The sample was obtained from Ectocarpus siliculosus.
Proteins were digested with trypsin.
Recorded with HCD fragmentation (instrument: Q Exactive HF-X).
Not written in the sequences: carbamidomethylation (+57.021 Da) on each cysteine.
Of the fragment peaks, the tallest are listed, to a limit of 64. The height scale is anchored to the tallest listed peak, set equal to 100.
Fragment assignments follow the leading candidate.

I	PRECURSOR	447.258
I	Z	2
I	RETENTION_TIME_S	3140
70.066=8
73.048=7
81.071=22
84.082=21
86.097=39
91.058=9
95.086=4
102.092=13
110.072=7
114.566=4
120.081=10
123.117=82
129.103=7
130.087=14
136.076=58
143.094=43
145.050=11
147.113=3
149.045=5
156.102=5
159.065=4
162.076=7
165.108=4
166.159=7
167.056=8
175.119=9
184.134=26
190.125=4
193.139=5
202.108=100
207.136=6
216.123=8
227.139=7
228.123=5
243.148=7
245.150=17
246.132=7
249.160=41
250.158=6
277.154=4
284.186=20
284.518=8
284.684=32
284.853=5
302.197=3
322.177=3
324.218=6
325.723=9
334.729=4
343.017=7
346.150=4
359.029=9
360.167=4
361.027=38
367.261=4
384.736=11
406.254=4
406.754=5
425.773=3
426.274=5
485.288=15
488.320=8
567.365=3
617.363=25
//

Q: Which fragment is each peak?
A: 175.119 = y1+ | 488.320 = y4+ | 617.363 = y5+ | 277.154 = b2+ | 249.160 = a2+ | 86.097 = L/I immonium | 136.076 = Y immonium

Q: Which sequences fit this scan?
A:
  YIESLLR | good

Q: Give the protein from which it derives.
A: Eukaryotic initiation factor 2 beta subunit (EIF2beta, D7G233), residues 162 to 168.

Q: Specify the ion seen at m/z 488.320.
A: At m/z 488.320 the ion is y4+, which denotes the last 4 residues (SLLR), charge 1+.

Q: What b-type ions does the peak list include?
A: b2.